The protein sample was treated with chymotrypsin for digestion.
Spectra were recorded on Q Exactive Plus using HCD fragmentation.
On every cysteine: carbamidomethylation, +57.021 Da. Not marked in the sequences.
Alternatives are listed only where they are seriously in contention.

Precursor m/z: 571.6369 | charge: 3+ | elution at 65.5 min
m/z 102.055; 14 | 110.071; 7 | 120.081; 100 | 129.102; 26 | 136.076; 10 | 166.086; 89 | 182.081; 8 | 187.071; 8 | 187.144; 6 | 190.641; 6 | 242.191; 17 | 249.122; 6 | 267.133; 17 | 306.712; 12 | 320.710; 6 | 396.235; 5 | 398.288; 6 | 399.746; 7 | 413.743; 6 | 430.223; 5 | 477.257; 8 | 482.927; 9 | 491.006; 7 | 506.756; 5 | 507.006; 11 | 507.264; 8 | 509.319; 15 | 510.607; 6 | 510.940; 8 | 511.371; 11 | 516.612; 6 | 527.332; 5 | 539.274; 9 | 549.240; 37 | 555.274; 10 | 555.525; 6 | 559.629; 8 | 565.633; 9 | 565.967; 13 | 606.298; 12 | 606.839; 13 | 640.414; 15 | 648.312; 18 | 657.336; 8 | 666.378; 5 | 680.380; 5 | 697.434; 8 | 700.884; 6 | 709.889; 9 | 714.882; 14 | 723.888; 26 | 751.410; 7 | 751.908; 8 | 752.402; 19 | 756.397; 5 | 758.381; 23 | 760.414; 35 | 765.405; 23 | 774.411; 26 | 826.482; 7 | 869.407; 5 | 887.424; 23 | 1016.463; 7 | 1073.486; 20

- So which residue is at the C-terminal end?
  Residue: phenylalanine (F).

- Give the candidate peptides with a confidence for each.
  1. RKLLEGEETRFSTF | 0.99

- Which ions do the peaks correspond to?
  - y1, 166.09
- y2, 267.13
- y5, 657.34
- y6, 758.38
- y7, 887.42
- y8, 1016.46
- y9, 1073.49
- b3, 398.29
- b4, 511.37
- b5, 640.41
- b5^2+, 320.71
- b6, 697.43
- b7, 826.48
- b7^2+, 413.74
- b10^2+, 606.84
- b12^2+, 723.89
- b13^2+, 774.41
- y2-H2O, 249.12
- y7-H2O, 869.41
- b3-H2O^2+, 190.64
- b12-H2O^2+, 714.88
- b13-H2O^2+, 765.41
- precursor-H2O^3+, 565.63
- internal EG, 187.07
- imm E, 102.06
- imm F, 120.08
- precursor-H2O^3+ isotope, 565.97

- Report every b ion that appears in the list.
  b3, b4, b5, b6, b7, b10, b12 and b13.

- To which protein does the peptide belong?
  Neurofilament medium polypeptide (NEFM, P07197), residues 402 to 415.

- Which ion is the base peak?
  Peak at m/z 120.081, assigned imm F: the immonium ion of phenylalanine.